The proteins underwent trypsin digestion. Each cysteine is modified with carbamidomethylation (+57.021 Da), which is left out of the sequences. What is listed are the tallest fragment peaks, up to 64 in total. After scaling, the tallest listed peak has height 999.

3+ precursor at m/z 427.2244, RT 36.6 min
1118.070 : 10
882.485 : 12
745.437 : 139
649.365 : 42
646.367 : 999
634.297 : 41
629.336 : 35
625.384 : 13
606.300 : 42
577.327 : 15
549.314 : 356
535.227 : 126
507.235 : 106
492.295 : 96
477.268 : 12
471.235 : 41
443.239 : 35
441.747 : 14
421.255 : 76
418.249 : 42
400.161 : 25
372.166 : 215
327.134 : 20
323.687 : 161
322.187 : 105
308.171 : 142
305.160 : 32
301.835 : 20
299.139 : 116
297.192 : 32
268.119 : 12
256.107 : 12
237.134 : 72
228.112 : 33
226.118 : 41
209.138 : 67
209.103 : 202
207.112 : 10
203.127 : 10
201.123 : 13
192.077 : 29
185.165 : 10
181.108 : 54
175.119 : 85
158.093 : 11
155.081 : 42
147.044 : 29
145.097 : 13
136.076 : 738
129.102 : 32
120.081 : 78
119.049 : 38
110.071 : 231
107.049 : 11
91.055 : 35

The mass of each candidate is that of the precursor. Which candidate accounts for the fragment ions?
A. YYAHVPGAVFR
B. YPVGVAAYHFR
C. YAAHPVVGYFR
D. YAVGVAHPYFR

The answer is A. How many b and y ions match? 15 for A, 2 for B, 2 for C and 2 for D.

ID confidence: 99%
Annotated peaks: y1 (175.119), y2 (322.187), y3 (421.255), y4 (492.295), y5 (549.314), y6 (646.367), y6(2+) (323.687), y7 (745.437), y8 (882.485), y8(2+) (441.747), y9(2+) (477.268), b2 (327.134), b4 (535.227), b4(2+) (268.119), b5 (634.297), y1-17 (158.093), y2-17 (305.160), y6-17 (629.336), a2 (299.139), a4 (507.235), a5 (606.300), internal-PG (155.081), internal-AH-28 (181.108), internal-AH (209.103), internal-HV-28 (209.138), internal-PGA (226.118), internal-HV (237.134), internal-AHV (308.171), internal-YAH (372.166), internal-YAHV (471.235), Imm-H (110.071), Imm-F (120.081), Imm-Y (136.076)